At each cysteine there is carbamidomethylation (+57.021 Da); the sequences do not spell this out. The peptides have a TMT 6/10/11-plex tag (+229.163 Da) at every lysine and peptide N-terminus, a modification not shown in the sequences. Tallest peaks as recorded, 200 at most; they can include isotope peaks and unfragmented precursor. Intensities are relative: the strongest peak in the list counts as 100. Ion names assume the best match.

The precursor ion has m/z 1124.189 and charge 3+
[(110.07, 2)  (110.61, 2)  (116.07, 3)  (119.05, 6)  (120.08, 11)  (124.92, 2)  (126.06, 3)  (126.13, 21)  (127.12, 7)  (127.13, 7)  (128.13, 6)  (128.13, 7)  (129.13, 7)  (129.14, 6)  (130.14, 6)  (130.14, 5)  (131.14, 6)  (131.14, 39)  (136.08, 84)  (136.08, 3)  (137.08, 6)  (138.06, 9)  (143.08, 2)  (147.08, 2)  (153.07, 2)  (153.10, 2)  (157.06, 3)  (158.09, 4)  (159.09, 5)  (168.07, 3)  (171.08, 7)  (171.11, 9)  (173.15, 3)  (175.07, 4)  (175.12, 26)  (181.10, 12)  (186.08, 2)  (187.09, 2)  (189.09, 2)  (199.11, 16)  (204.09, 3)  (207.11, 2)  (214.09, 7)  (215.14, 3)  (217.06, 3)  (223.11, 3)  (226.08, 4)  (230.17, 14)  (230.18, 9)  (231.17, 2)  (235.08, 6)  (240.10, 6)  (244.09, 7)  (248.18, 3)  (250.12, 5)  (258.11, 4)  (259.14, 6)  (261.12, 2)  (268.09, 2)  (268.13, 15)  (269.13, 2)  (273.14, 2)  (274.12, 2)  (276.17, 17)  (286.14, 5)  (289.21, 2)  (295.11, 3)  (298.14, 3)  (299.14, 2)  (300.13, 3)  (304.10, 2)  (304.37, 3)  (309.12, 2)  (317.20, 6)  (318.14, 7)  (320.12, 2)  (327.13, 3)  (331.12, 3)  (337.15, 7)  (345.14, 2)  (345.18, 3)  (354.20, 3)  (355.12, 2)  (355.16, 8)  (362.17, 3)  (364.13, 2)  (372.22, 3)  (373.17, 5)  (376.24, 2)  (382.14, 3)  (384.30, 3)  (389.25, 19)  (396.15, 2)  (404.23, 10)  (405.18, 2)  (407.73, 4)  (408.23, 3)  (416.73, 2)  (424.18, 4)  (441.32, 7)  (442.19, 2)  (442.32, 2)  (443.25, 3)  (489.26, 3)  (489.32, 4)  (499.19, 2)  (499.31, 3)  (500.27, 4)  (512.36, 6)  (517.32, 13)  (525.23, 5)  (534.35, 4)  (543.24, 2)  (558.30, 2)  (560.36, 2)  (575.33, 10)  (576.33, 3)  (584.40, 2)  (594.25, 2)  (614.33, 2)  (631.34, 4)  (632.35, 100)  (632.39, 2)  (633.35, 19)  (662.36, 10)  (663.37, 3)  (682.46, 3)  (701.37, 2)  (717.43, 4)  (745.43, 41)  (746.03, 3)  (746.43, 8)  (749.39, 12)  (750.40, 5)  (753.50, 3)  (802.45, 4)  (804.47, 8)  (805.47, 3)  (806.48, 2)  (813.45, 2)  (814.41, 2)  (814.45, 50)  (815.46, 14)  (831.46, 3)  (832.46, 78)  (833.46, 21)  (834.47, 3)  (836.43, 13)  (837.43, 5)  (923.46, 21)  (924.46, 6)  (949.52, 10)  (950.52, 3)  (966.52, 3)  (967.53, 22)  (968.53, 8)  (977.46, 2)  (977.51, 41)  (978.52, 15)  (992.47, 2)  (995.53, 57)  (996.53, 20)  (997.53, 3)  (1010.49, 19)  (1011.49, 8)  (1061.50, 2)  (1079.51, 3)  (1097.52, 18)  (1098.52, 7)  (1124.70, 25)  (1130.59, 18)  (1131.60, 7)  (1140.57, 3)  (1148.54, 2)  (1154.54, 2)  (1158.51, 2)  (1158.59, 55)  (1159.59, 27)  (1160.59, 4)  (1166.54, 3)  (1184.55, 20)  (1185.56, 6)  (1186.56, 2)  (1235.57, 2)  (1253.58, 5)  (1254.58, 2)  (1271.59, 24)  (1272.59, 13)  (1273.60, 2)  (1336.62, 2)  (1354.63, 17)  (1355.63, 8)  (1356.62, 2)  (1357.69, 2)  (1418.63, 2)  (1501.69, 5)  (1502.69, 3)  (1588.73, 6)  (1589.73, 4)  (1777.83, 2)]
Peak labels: 175.12 (y_1 +R) | 276.17 (y_2 +T) | 389.25 (y_3 +L) | 575.33 (y_4 +W) | 662.36 (y_5 +S) | 749.39 (y_6 +S) | 836.43 (y_7 +S) | 923.46 (y_8 +S) | 1010.49 (y_9 +S) | 1097.52 (y_10 +S) | 1184.55 (y_11 +S) | 1271.59 (y_12 +S) | 1418.63 (y_13 +M[+15.9949]) | 317.20 (b_1 +S) | 404.23 (b_2 +S) | 517.32 (b_3 +L) | 632.35 (b_4 +D) | 745.43 (b_5 +L) | 832.46 (b_6 +S) | 995.53 (b_7 +Y) | 1158.59 (b_8 +Y) | 158.09 (y_1-17) | 259.14 (y_2-17) | 372.22 (y_3-17) | 558.30 (y_4-17) | 992.47 (y_9-18) | 1079.51 (y_10-18) | 1166.54 (y_11-18) | 1253.58 (y_12-18) | 1354.63 (y_13-64) | 1501.69 (y_14-64) | 1588.73 (y_15-64) | 499.31 (b_3-18) | 614.33 (b_4-18) | 814.45 (b_6-18) | 977.51 (b_7-18) | 1140.57 (b_8-18) | 289.21 (a_1) | 376.24 (a_2) | 489.32 (a_3) | 717.43 (a_5) | 804.47 (a_6) | 967.53 (a_7) | 1130.59 (a_8) | 147.08 (internal SS-28) | 157.06 (internal SS-18) | 171.08 (internal TS-18) | 171.11 (internal PT-28) | 175.07 (internal SS) | 181.10 (internal PT-18) | 189.09 (internal TS) | 199.11 (internal PT) | 215.14 (internal LT) | 217.06 (internal M[+15.9949]S-18) | 235.08 (internal M[+15.9949]S) | 261.12 (internal YP) | 268.13 (internal PTS-18) | 274.12 (internal SW) | 286.14 (internal PTS) | 295.11 (internal FM[+15.9949]) | 362.17 (internal YPT) | 364.13 (internal SFM[+15.9949]-18) | 373.17 (internal PTSS) | 382.14 (internal SFM[+15.9949]) | 120.08 (immonium F) | 136.08 (immonium Y) | 159.09 (immonium W) | 230.17 (tag ion) | 126.13 (reporter ion) | 127.12 (reporter ion) | 127.13 (reporter ion) | 128.13 (reporter ion) | 128.13 (reporter ion) | 129.13 (reporter ion) | 129.14 (reporter ion) | 130.14 (reporter ion) | 130.14 (reporter ion) | 131.14 (reporter ion) | 131.14 (reporter ion) | 137.08 (immonium Y isotope) | 231.17 (tag ion isotope) | 269.13 (internal PTS-18 isotope) | 576.33 (y_4 isotope) | 633.35 (b_4 isotope) | 663.37 (y_5 isotope) | 746.43 (b_5 isotope) | 750.40 (y_6 isotope) | 805.47 (a_6 isotope) | 806.48 (a_6 2nd isotope) | 815.46 (b_6-18 isotope) | 833.46 (b_6 isotope) | 834.47 (b_6 2nd isotope) | 837.43 (y_7 isotope) | 924.46 (y_8 isotope) | 968.53 (a_7 isotope) | 978.52 (b_7-18 isotope) | 996.53 (b_7 isotope) | 997.53 (b_7 2nd isotope) | 1011.49 (y_9 isotope) | 1098.52 (y_10 isotope) | 1131.60 (a_8 isotope) | 1159.59 (b_8 isotope) | 1160.59 (b_8 2nd isotope) | 1185.56 (y_11 isotope) | 1186.56 (y_11 2nd isotope) | 1254.58 (y_12-18 isotope) | 1272.59 (y_12 isotope) | 1273.60 (y_12 2nd isotope) | 1355.63 (y_13-64 isotope) | 1502.69 (y_14-64 isotope) | 1589.73 (y_15-64 isotope)
Assignment: SSLDLSYYPTSSSTSFM[+15.9949]SSSSSSSSWLTR
Reliability: 0.99
Close rivals: nothing close
PTMs: oxidation on M17
Backbone bonds with an ion: 21 of 28
Source protein: Emerin (EMD, P50402)
Residues: 175-203

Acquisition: The sample derives from Homo sapiens. Digestion of the proteins employed trypsin. The mass spectrometer used was Q Exactive HF, with HCD as the fragmentation method.